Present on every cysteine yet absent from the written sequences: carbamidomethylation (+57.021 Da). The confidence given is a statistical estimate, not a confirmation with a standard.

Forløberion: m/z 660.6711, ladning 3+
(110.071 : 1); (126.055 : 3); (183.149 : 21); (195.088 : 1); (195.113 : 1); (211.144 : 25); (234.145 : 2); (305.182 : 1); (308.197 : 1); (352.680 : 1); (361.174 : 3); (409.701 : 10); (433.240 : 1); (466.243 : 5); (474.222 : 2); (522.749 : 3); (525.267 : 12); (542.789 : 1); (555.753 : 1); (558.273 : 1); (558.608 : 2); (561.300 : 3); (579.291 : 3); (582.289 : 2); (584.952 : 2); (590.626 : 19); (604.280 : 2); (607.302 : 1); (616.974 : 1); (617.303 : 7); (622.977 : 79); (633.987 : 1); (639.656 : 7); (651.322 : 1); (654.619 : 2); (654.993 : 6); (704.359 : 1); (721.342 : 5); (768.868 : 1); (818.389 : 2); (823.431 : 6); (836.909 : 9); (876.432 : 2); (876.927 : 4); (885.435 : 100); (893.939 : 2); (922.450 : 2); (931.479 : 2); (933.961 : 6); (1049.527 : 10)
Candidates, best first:
* IPPPFQHNPEYVQQASK [99%]
Mods: none
Monoisotopic mass: 1978.9901 Da
Error: +0.7 ppm
Bond coverage: 10 of 16
Peak assignments: 234.145 is y2, 305.182 is y3, 433.240 is y4, 561.300 is y5, 823.431 is y7, 1049.527 is y9, 525.267 is y9^2+, 582.289 is y10^2+, 836.909 is y14^2+, 558.273 is y14^3+, 885.435 is y15^2+, 590.626 is y15^3+, 933.961 is y16^2+, 622.977 is y16^3+, 211.144 is b2, 308.197 is b3, 931.479 is b8, 466.243 is b8^2+, 579.291 is b10^2+, 876.432 is y15-H2O^2+, 876.927 is y15-NH3^2+, 183.149 is a2, 654.993 is prec-NH3^3+, 195.113 is int. PP, 607.302 is int. PPFQH, 721.342 is int. PPFQHN, 110.071 is imm H, 558.608 is y14^3+ isotope

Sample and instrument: Sample details: run type: standard. Precursor fragmentation: HCD. No biological sample was used; the peptides were synthesised.